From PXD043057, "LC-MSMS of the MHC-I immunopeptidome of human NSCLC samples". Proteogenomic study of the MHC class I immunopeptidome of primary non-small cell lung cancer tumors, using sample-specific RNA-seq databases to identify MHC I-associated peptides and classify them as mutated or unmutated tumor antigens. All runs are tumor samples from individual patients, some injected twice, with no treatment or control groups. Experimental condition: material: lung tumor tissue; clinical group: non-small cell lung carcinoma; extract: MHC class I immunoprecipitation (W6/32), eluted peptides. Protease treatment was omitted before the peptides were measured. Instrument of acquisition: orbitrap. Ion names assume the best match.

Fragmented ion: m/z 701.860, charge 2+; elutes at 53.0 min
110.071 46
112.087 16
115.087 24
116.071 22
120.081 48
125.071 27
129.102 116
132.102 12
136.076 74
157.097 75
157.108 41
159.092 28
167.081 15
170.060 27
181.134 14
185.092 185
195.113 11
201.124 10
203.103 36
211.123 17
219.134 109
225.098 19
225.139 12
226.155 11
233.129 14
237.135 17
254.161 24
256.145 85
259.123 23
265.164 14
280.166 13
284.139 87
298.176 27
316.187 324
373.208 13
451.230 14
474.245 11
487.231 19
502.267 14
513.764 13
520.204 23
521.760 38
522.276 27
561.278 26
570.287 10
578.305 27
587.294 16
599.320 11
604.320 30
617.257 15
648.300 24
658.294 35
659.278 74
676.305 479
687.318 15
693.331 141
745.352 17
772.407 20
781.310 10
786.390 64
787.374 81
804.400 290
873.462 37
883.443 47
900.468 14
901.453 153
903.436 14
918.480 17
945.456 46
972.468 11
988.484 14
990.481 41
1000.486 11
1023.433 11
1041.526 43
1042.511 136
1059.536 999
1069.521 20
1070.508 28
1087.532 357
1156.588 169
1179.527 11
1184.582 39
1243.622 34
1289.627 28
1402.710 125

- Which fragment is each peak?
  y1 +L = 132.102, y2 +S = 219.134, y3 +P = 316.187, y4 +W = 502.267, y5 +P = 599.320, b2 +RP = 254.161, b4 +YG = 474.245, b5 +S = 561.278, b6 +D = 676.305, b7 +K = 804.400, b8 +P = 901.453, b8²⁺ = 451.230, b9 +W = 1087.532, b10 +P = 1184.582, y2-H2O = 201.124, y3-H2O = 298.176, b2-NH3 = 237.135, b6-H2O = 658.294, b6-NH3 = 659.278, b7-H2O = 786.390, b7-NH3 = 787.374, b8-H2O = 883.443, b9-H2O = 1069.521, b9-NH3 = 1070.508, a8 = 873.462, a9 = 1059.536, a10 = 1156.588, prec = 1402.710, int. PS-CO = 157.097, int. PS-H2O = 167.081, int. PS = 185.092, int. KP = 226.155, int. PW-CO = 256.145, int. PW = 284.139, int. PYGSD = 520.204, int. PYGSDK = 648.300, immonium R-NH3 = 112.087, immonium Y = 136.076, immonium W = 159.092

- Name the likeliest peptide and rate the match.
  1. RPYGSDKPWPSL (99%)

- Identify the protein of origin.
  NF-kappa-B-activating protein (NKAP, Q8N5F7), residues 106 to 117.

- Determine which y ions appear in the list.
  y1, y2, y3, y4 and y5.

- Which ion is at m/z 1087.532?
  m/z 1087.532: b9, the first 9 residues (RPYGSDKPW), charge 1+.